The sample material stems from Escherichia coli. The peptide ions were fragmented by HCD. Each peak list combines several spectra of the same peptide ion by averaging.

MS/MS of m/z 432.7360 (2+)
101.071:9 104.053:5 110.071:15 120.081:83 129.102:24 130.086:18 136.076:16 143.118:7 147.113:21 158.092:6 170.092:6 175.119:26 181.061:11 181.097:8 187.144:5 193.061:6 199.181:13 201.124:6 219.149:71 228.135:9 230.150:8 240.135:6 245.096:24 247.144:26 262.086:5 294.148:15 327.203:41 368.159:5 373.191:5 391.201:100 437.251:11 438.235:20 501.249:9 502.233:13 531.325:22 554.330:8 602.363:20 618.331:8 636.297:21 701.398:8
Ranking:
- VFVQPM[+15.9949]K, 0.99
Mods: oxidation on M6 | Matched intensity: 68% | Cleavages seen: 4 of 6 | Taxon: Escherichia coli
Peak assignments:
- y(1), 147.113
- y(2), 294.148
- y(3), 391.201
- y(5), 618.331
- b(2), 247.144
- y(1)-H2O, 129.102
- y(1)-NH3, 130.086
- y(2)-CH4SO, 230.150
- y(3)-CH4SO, 327.203
- y(3)-H2O, 373.191
- y(4)-H2O, 501.249
- y(4)-NH3, 502.233
- y(5)-CH4SO, 554.330
- y(6)-CH4SO, 701.398
- a(2), 219.149
- internal VQ, 228.135
- internal PM[+15.9949], 245.096
- Q immonium, 101.071
- M immonium, 104.053
- F immonium, 120.081